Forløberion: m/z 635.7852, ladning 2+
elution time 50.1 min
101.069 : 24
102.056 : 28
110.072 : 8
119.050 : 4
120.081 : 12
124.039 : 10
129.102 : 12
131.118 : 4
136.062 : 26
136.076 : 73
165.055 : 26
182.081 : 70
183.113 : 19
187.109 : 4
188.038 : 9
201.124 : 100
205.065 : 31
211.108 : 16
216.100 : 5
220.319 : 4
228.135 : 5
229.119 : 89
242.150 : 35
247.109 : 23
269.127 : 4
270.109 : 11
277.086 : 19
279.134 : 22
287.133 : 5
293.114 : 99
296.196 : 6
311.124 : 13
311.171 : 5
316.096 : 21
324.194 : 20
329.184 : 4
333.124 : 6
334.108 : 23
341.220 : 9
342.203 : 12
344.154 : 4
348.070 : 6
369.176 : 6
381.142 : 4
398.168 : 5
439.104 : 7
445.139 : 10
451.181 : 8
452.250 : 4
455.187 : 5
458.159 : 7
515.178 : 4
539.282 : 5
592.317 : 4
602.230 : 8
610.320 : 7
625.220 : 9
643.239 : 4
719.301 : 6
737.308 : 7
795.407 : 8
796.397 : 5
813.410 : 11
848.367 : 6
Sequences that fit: {"EVIQSAQGM[Oxidation]EY": 0.99}
Calculated mass: 1269.5547 Da
Precursor mass error: +0.9 ppm
Cleavages seen: 7 of 10
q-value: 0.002
Source protein: Synergin gamma (SYNRG, Q9UMZ2)
Protein positions: 1160-1170
Taxon: Homo sapiens
Precursor neutral mass: 1269.556 Da
Stretches of unproven order: E1-V2, Q4-A6
Fragment ions: a1 at 102.056 | Y immonium at 136.076 | y1 at 182.081 | a2 at 201.124 | internal GM[Oxidation] at 205.065 | b2-H2O at 211.108 | internal QS at 216.100 | b2 at 229.119 | internal IQ at 242.150 | internal QSA-H2O at 269.127 | internal M[Oxidation]E at 277.086 | internal QSA at 287.133 | y2-H2O at 293.114 | y2 at 311.124 | internal IQS-H2O at 311.171 | internal GM[Oxidation]E-H2O at 316.096 | b3-H2O at 324.194 | internal IQS at 329.184 | internal QGM[Oxidation] at 333.124 | internal GM[Oxidation]E at 334.108 | internal VIQ at 341.220 | b3 at 342.203 | internal SAQG at 344.154 | y4-CH4SO at 451.181 | b4-H2O at 452.250 | y3 at 458.159 | y4 at 515.178 | b5-H2O at 539.282 | b6-H2O at 610.320 | y5 at 643.239 | y7-CH4SO at 737.308 | b8-H2O at 795.407 | b8 at 813.410

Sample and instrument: The origin of the sample is Homo sapiens. The sample: extract: MHC class I immunoprecipitated peptides. No enzymatic digestion preceded the measurement of these peptides. The peptides were measured on orbitrap.